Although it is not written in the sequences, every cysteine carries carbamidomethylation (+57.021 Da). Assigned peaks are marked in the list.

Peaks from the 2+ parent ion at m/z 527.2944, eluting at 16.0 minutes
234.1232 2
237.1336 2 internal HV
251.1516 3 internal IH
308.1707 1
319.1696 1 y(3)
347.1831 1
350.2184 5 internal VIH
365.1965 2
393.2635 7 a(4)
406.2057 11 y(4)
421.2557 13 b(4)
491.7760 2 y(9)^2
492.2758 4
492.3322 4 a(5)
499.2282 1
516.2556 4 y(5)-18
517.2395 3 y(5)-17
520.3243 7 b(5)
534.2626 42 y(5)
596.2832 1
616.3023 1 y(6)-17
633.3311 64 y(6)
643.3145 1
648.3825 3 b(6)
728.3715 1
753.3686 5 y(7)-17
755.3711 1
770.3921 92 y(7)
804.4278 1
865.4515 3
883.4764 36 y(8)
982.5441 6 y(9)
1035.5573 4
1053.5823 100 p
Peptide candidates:
- AVIHVQSSGR, high
Chemical formula: C44H76N16O14
Calculated mass: 1052.5727 Da
Share of listed intensity explained: 95%
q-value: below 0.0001
Protein's organism: Caulobacter vibrioides
Residues whose order the peaks leave open: S8-R10

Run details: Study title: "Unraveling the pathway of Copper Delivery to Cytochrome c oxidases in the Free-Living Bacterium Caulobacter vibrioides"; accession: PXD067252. The sample was taken from Caulobacter vibrioides NA1000. Protease: trypsin. The peptides were measured on timsTOF Pro.